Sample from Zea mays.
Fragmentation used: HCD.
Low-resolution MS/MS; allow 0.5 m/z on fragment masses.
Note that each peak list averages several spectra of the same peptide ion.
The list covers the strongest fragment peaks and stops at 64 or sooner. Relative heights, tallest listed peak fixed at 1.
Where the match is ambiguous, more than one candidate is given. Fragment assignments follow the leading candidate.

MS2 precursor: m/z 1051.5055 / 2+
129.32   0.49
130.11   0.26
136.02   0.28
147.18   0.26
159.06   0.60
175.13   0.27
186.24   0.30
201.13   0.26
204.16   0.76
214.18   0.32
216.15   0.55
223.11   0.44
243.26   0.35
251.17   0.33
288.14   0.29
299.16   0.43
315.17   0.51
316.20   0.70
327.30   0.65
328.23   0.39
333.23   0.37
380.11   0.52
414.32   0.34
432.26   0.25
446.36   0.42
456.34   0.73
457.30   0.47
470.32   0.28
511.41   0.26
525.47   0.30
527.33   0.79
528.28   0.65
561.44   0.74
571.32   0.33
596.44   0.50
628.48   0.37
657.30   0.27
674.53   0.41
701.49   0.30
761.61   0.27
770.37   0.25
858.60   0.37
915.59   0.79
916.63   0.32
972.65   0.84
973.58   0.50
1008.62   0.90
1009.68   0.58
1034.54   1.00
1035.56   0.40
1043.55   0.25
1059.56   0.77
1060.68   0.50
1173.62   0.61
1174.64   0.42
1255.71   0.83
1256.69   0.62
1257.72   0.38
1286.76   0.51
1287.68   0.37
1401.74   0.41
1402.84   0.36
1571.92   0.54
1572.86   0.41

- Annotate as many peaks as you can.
  y1 +K = 147.18, y2 +G = 204.16, y3 +E = 333.23, y4 +L = 446.36, y5 +D = 561.44, y6 +I = 674.53, y7 +S = 761.61, y9 +PG = 915.59, y10 +G = 972.65, y11 +S = 1059.56, y12 +N = 1173.62, y13 +L = 1286.76, y14 +D = 1401.74, y16 +GL = 1571.92, b2 +WE = 316.20, b6 = 701.49, b9 +DLN = 1043.55, y2-H2O = 186.24, b5-NH3 = 571.32, a2 = 288.14, y9 M+1 = 916.63, y10 M+1 = 973.58, y11 M+1 = 1060.68, y12 M+1 = 1174.64, y13 M+1 = 1287.68, y14 M+1 = 1402.84, y16 M+1 = 1572.86

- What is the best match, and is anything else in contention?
  WESQGLDLNSGPGSIDLEGK
Estimated confidence: firm, 99%
Alternatives: none

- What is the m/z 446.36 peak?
  The signal at m/z 446.36 corresponds to y4, namely the last 4 residues (LEGK), charge 1+.